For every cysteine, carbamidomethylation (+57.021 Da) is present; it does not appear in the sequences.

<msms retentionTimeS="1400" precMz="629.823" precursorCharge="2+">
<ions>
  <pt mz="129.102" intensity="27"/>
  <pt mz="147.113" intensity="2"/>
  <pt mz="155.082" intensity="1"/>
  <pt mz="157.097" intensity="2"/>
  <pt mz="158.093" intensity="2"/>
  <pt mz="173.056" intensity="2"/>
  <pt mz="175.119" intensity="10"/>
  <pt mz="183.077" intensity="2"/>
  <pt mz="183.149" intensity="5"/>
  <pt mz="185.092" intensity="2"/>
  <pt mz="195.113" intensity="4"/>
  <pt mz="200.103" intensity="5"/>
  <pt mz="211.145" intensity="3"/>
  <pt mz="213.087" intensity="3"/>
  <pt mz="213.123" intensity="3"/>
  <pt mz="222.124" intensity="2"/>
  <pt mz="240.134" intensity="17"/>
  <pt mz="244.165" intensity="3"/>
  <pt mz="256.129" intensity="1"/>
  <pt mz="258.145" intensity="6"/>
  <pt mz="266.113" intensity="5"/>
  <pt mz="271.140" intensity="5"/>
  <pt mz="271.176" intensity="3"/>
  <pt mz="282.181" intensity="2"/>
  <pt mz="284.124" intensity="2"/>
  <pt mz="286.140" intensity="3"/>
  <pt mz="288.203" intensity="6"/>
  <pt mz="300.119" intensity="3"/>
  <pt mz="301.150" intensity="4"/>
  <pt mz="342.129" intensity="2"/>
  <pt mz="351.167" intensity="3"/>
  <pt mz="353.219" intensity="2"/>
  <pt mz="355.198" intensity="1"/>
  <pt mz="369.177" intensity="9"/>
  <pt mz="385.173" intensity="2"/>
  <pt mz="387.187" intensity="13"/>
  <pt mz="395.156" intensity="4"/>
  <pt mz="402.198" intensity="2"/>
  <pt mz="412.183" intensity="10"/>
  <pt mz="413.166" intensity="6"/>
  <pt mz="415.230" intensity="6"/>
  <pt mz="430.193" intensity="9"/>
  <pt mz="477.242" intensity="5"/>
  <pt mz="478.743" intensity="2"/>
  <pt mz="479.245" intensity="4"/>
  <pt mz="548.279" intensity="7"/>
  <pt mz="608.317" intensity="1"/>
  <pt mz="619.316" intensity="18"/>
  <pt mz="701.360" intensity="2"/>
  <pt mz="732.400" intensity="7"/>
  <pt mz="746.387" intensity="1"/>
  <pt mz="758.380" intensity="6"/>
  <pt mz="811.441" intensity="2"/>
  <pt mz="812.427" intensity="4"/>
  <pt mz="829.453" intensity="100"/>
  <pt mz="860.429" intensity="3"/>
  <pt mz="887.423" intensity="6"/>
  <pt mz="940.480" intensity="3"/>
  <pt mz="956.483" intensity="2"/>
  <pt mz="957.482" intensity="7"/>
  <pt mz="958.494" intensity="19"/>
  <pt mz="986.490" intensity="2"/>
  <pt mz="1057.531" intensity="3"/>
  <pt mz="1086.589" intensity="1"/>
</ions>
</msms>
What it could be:
1) [+43.0058]-EKEPIAASTNR, 0.99
Backbone bonds with an ion: 8 of 10; Protein: Spectrin alpha chain, non-erythrocytic 1 (SPTAN1, Q13813); Protein positions: 802-812
Assigned peaks:
158.093 y1-NH3
173.056 b1
175.119 y1
183.149 int PI-CO
211.145 int PI
240.134 int KE-H2O
258.145 int KE
282.181 int PIA
284.124 b2-NH3
301.150 b2
353.219 int PIAA
355.198 int KEP
402.198 a3
412.183 b3-H2O
413.166 b3-NH3
415.230 y8^2
430.193 b3
477.242 y4
548.279 y5
619.316 y6
732.400 y7
811.441 y8-H2O
812.427 y8-NH3
829.453 y8
940.480 y9-H2O
958.494 y9
1086.589 y10

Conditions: Species: Homo sapiens. Conditions of this sample: clinical group: histologically normal; time: adult; material: pancreas; extract: basic reversed-phase peptide fractionation; method: basic reversed-phase fractionation, LTQ Orbitrap Elite; fraction: 11. Digested with trypsin. Fragmentation mode: HCD.